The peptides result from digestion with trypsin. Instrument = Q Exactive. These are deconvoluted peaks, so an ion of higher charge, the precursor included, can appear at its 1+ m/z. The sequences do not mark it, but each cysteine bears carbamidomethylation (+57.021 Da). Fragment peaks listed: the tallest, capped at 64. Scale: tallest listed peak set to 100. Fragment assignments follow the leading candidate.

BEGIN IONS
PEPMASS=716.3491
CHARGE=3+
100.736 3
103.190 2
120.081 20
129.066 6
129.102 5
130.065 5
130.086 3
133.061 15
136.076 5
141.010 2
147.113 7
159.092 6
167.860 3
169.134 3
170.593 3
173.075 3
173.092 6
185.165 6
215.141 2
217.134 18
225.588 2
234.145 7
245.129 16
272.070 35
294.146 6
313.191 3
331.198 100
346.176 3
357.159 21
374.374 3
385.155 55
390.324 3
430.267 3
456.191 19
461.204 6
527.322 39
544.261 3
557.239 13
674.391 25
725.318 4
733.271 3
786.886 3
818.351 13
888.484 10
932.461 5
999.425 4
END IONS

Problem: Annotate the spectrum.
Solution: {"y1": 147.113, "y2": 234.145, "y3": 331.198, "y4": 430.267, "y5": 527.322, "y6": 674.391, "y8": 888.484, "b2": 272.070, "b3": 385.155, "b4": 456.191, "b5": 557.239, "y1-H2O": 129.102, "y1-NH3": 130.086, "y3-H2O": 313.191, "b9-H2O": 999.425, "a3": 357.159, "internal AT": 173.092, "internal PF-CO": 217.134, "internal PF": 245.129, "internal TPF": 346.176, "internal PFTD": 461.204, "imm(F)": 120.081}

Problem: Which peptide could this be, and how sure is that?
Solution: (pyro)-QCIATPFTDLEDVFPVPSK 99%

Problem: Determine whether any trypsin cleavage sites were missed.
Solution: No missed cleavages.